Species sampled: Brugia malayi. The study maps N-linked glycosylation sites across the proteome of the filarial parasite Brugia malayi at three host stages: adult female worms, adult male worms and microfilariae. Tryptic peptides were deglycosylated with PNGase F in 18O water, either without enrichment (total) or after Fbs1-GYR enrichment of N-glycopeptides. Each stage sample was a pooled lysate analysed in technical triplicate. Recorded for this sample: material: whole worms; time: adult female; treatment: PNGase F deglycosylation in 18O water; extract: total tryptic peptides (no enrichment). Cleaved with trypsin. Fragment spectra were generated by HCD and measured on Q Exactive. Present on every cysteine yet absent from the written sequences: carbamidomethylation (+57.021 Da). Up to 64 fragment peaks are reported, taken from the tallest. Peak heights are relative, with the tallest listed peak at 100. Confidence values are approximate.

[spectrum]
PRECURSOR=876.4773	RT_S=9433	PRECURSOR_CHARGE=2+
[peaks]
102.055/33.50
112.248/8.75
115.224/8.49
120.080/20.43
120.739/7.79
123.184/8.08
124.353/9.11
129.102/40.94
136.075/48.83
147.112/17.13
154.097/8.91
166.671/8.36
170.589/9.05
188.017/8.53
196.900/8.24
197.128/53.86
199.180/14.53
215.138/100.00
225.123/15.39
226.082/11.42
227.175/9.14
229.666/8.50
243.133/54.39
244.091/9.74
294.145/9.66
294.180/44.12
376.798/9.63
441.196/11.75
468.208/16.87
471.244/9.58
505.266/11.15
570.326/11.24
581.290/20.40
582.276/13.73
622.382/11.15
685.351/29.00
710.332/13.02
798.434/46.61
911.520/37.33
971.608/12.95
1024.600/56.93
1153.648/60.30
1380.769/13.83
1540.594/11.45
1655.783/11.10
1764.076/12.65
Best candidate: ELENLELILDYLFK
ID confidence: near certain, 99%
Runners-up: none close
Elemental formula: C83H130N16O25; Calculated mass: 1750.9393 Da; Precursor mass error: +0.4 ppm; Cleavages seen: 10 of 13; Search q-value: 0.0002; Species: Brugia malayi; Residues the ladder does not order: E1-L2, N4-L5, Y11-L12
Identified fragments: a1 = 102.06, imm F = 120.08, y1-18 = 129.10, imm Y = 136.08, y1 = 147.11, internal LI-28 = 199.18, a2 = 215.14, b2-18 = 225.12, internal EN-18 = 226.08, internal LI = 227.18, b2 = 243.13, internal EN = 244.09, y2 = 294.18, b4-18 = 468.21, internal ILDY = 505.27, y4 = 570.33, b5-18 = 581.29, b5-17 = 582.28, y5 = 685.35, b6-18 = 710.33, y6 = 798.43, y7 = 911.52, y8 = 1024.60, y9 = 1153.65, y11 = 1380.77